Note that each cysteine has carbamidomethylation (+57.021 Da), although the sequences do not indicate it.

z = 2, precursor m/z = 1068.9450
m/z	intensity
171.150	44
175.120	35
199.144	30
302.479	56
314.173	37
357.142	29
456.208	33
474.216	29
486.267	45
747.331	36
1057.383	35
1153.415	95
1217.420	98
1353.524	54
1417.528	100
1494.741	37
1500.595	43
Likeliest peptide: VVDSTAFSLCM[+15.9949]DNNM[+15.9949]NMR [50%]; else VVDSTAFSLCM[+15.9949]DNNMNM[+15.9949]R [20%]; else VVDSTAFSLCMDNNM[+15.9949]NM[+15.9949]R [15%]
The doubt is over which residue is modified.
Annotation (top candidate): 175.120 = y1+; 1057.383 = y8+; 1217.420 = y9+; 1417.528 = y11+; 199.144 = b2+; 314.173 = b3+; 1153.415 = y9-CH4SO+; 1500.595 = y12-CH4SO+; 171.150 = a2+

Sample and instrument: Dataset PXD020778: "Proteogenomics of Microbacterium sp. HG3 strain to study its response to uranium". The sample comes from Microbacterium sp. Conditions of this sample: strain: HG3. Protease for the digest: trypsin. Note that the instrument was Q Exactive HF.